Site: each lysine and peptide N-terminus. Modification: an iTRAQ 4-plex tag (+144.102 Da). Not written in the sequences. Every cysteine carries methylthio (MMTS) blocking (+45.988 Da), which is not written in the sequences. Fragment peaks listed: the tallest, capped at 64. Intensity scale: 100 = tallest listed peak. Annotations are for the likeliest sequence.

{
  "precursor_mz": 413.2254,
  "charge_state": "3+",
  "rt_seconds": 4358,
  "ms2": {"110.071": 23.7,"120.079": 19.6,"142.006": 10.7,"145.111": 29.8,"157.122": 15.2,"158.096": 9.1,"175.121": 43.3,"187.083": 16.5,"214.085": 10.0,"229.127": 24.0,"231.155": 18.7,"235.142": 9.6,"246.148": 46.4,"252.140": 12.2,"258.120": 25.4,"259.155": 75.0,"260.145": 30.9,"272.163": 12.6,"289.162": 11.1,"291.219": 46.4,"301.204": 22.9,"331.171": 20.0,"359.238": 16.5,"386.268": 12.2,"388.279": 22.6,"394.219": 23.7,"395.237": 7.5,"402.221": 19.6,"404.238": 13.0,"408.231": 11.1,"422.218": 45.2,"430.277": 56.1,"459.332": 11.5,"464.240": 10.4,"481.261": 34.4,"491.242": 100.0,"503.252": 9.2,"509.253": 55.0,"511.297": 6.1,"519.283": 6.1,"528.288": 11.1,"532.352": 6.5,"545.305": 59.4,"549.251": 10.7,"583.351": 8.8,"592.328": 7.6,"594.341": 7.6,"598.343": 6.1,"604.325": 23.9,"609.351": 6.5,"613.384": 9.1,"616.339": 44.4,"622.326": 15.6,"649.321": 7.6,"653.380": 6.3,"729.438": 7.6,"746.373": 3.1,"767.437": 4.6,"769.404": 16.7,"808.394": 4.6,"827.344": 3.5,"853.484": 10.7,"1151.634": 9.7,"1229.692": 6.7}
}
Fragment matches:
y1 +R	175.121
y3 +IA	359.238
y4 +A	430.277
y5 +D	545.305
y6 +A	616.339
y7 +I	729.438
b1 +N	259.155
b2 +Y	422.218
b3 +S	509.253
b4 +I	622.326
b6 +AD	808.394
y2-NH3	229.127
y5-NH3	528.288
y6-H2O	598.343
b3-H2O	491.242
b4-H2O	604.325
a1	231.155
a2	394.219
a3	481.261
a4	594.341
internal-SIA	272.163
cleaved tag	145.111
ID: NYSIADAIAR (prob. 99%)
Modifications: only the fixed ones; Calculated monoisotopic mass: 1236.6584 Da; Mass error: -3.3 ppm; Share of listed intensity explained: 55%; Backbone bonds with an ion: 8 of 9; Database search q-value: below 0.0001; From protein: Leucine--tRNA ligase (leuS, A0A2W1K6E6); Residues: 56-65; Protein's organism: Acidithiobacillus ferrooxidans; Precursor neutral mass: 1236.654 Da

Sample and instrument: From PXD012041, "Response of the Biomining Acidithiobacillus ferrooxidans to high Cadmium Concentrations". Sample source (organism): Acidithiobacillus ferrooxidans ATCC 53993. Recorded for this sample: strain: ATCC 53993; material: cells; itraq mix: control (114), adapted to 100 mM CdSO4 (115), 60 min shock in 75 mM CdSO4 (116). The enzyme used for digestion was trypsin. What were the spectra measured on? TripleTOF 5600.